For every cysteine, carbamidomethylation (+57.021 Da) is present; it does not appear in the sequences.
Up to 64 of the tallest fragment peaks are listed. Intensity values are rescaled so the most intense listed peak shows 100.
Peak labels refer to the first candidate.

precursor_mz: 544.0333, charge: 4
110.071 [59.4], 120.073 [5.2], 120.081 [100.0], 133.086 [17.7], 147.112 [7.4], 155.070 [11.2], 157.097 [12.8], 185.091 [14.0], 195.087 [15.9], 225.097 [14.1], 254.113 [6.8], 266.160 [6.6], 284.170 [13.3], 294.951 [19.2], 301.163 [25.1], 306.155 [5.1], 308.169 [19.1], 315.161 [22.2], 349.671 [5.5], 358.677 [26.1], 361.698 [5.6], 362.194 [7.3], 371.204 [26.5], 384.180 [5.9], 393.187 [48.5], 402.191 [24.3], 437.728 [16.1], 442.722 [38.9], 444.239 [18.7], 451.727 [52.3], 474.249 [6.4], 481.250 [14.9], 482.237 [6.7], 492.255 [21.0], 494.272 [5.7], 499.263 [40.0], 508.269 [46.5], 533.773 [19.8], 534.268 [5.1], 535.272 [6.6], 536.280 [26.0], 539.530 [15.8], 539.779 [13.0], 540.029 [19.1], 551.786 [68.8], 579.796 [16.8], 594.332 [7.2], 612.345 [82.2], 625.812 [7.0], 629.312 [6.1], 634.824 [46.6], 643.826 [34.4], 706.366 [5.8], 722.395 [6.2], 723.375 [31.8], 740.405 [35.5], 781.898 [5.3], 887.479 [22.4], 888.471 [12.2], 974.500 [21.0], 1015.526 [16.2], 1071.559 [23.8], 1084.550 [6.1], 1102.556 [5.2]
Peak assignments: 110.071 imm. H, 120.081 imm. F, 147.112 y1, 157.097 int(PS-CO), 185.091 int(PS), 195.087 b2, 225.097 int(SH), 266.160 y2-H2O, 284.170 y2, 306.155 b6-H2O++, 308.169 b3, 315.161 b6++, 349.671 b7-H2O++, 358.677 b7++, 361.698 y6-H2O++, 362.194 y6-NH3++, 371.204 y3, 393.187 b8-H2O++, 402.191 b8++, 442.722 b9-H2O++, 444.239 y7++, 451.727 b9++, 474.249 b5-H2O, 481.250 y4-H2O, 482.237 y4-NH3, 492.255 b5, 499.263 y4, 508.269 b10++, 536.280 y9++, 539.530 precursor-H2O++++, 539.779 precursor-NH3++++, 540.029 precursor-NH3++++ isotope, 551.786 b11++, 579.796 y10++, 594.332 y5-H2O, 612.345 y5, 629.312 b6, 634.824 b13-H2O++, 643.826 b13++, 722.395 y6-H2O, 723.375 y6-NH3, 740.405 y6, 887.479 y7, 974.500 y8, 1015.526 b10, 1071.559 y9, 1084.550 b11-H2O, 1102.556 b11
Rank 1: HGLPSHSSVLSPSFQLQSHK
How sure: 99%
Calculated mass: 2172.1076 Da
Matched intensity: 87%
Backbone bonds with an ion: 17 of 19
Taxon: Homo sapiens
Order not fixed by the main ion series: H1-G2, P4-S5

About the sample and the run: This one is from Homo sapiens. The data were collected using HCD fragmentation.